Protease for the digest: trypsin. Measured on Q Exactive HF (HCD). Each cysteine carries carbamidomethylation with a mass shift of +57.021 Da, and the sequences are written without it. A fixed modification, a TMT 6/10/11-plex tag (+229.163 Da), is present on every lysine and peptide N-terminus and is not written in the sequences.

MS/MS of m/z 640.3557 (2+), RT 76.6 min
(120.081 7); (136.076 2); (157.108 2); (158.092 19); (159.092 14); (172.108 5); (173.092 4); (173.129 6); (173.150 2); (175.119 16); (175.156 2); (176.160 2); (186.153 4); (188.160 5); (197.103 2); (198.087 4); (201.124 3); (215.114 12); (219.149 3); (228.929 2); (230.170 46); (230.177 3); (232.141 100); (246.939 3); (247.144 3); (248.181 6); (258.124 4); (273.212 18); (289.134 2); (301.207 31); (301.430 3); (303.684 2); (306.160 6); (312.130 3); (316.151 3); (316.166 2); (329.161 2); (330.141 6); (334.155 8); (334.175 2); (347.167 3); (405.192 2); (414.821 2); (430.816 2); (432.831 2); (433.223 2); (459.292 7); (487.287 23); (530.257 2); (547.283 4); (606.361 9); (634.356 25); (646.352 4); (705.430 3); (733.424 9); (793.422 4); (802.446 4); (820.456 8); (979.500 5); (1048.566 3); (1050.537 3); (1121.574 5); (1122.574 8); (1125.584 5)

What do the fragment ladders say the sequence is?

The precursor sits at m/z 640.3557 with charge 2+, so the neutral mass is 1278.697 Da.

y ladder from the C-terminus, baseline water + proton = 19.018:
y1 175.119: +156.101 = R
y2 232.141: +57.022 = G
y3 347.167: +115.026 = D
y5 547.283: +200.116 = a gap consistent with L/I + S, or T + V
y6 646.352: +99.069 = V
y7 793.422: +147.070 = F
y8 979.500: +186.078 = W
Gap between the last y ion and the whole peptide (MH+): 300.20 = A with the terminal +229.16

b-ion series, N-terminus onward, starting at 1.007 (a proton):
b1 301.207: +300.200 = A with the terminal +229.16
b2 487.287: +186.080 = W
b3 634.356: +147.069 = F
b4 733.424: +99.068 = V
b5 820.456: +87.032 = S
b7 1048.566: +228.110 = a gap consistent with D + L/I, or E + V, or M + P
Last b ion to whole peptide (MH+, less water): 213.13 = a gap consistent with G + R, or N + V

Given the precursor mass, the b ion at 820.456 and the y ion at 347.167 break bonds that are 113.09 apart: L/I

AWFVSLDGR is the matched peptide, and its calculated mass is 1278.692 Da. Note that the steps do not separate L from I.

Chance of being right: 0.99
Ions assigned: 120.08 -> imm F, 157.11 -> y1-H2O, 158.09 -> y1-NH3, 159.09 -> imm W, 173.13 -> internal SL-CO, 175.12 -> y1, 201.12 -> internal SL, 215.11 -> y2-NH3, 219.15 -> internal FV-CO, 230.17 -> intact tag, 232.14 -> y2, 247.14 -> internal FV, 273.21 -> a1, 301.21 -> b1, 306.16 -> internal WF-CO, 316.15 -> internal SLD, 316.17 -> internal FVS-H2O, 329.16 -> y3-H2O, 330.14 -> y3-NH3, 334.16 -> internal WF, 334.18 -> internal FVS, 347.17 -> y3, 433.22 -> internal WFV, 459.29 -> a2, 487.29 -> b2, 530.26 -> y5-NH3, 547.28 -> y5, 606.36 -> a3, 634.36 -> b3, 646.35 -> y6, 705.43 -> a4, 733.42 -> b4, 793.42 -> y7, 802.45 -> b5-H2O, 820.46 -> b5, 979.50 -> y8, 1048.57 -> b7